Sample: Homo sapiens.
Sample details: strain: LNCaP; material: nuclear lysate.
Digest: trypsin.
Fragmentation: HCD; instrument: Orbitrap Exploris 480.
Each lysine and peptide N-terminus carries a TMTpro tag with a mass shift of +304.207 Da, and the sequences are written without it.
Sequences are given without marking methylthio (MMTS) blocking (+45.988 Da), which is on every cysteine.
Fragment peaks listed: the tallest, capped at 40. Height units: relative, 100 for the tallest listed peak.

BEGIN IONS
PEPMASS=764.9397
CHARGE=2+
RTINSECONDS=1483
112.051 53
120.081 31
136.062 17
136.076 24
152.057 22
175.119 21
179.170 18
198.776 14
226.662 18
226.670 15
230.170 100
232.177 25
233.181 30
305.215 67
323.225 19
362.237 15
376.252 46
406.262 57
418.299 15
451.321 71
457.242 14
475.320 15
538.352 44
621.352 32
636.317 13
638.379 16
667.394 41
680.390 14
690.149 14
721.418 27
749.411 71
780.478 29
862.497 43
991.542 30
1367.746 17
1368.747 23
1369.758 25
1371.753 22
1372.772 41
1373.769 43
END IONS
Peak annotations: intact tag 305.215; b1 406.262; y1 451.321; internal TNQL 457.242; y2 538.352; b3 621.352; y3 667.394; a4 721.418; b4 749.411; y4 780.478; b5 862.497; b6 991.542
Rank 1: TTNQLESK - almost certain
Calculated mass: 1527.8754 Da
Mass error: -6.9 ppm
Intensity explained: 42%
Bond coverage: 6 of 7
Protein's organism: Homo sapiens
Measured neutral mass: 1527.865 Da
Cleavage: one end was not made by the enzyme
Stretches of unproven order: T2-N3